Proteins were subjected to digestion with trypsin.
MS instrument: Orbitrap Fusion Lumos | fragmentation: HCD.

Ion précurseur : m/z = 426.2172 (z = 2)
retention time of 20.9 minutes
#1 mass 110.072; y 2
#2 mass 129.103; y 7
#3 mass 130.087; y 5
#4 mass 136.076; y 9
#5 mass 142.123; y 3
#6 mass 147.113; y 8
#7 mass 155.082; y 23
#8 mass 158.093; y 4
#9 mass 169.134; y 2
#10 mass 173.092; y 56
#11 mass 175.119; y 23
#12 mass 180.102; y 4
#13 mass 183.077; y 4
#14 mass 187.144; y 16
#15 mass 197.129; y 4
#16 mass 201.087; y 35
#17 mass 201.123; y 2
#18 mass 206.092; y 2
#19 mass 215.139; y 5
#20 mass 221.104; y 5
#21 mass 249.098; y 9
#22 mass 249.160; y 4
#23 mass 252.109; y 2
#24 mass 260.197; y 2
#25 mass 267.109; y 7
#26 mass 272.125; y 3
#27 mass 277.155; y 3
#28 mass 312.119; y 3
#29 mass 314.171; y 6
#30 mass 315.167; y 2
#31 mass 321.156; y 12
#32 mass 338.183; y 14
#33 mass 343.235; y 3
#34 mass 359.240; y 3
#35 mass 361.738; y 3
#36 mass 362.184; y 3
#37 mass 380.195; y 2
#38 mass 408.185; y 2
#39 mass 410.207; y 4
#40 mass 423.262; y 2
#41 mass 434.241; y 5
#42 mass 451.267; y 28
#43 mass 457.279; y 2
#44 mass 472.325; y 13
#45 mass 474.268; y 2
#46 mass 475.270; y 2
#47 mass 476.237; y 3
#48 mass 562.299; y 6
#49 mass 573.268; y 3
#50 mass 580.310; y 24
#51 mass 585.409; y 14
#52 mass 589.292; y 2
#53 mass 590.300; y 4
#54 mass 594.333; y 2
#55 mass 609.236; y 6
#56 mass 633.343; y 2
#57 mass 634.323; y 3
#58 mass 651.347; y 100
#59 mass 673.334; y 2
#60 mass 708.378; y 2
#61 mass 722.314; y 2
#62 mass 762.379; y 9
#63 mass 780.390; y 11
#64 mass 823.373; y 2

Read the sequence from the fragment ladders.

A precursor at m/z 426.2172 with charge 2+ means a neutral mass of 850.420 Da.

y ions read from the C-terminal end; the starting point is water plus a proton (19.018):
y1 175.119: +156.101 = R
y2 338.183: +163.064 = Y
y3 451.267: +113.084 = L/I
y4 580.310: +129.043 = E
y5 651.347: +71.037 = A
y6 780.390: +129.043 = E
From the final y ion to the whole peptide (MH+): 71.04 = A

b-ion series, N-terminus onward, starting at 1.007 (a proton):
b2 201.087: +200.080 = possibly A + E
b3 272.125: +71.038 = A

The matched peptide is AEAELYR, calculated mass 850.418 Da. These steps cannot tell L from I.

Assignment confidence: secure
Ion assignments:
* 136.076 = imm. Y
* 158.093 = y1-NH3
* 173.092 = a2
* 175.119 = y1
* 183.077 = b2-H2O
* 201.087 = b2
* 249.160 = LY-CO internal
* 272.125 = b3
* 277.155 = LY internal
* 314.171 = AEL internal
* 321.156 = y2-NH3
* 338.183 = y2
* 434.241 = y3-NH3
* 451.267 = y3
* 562.299 = y4-H2O
* 580.310 = y4
* 634.323 = y5-NH3
* 651.347 = y5
* 762.379 = y6-H2O
* 780.390 = y6
Probably co-isolated: ITIDQNHNPVK (3+), giving y1 147.113, b2 215.139, y3 343.235, y4 457.279, y5 594.333, y6 708.378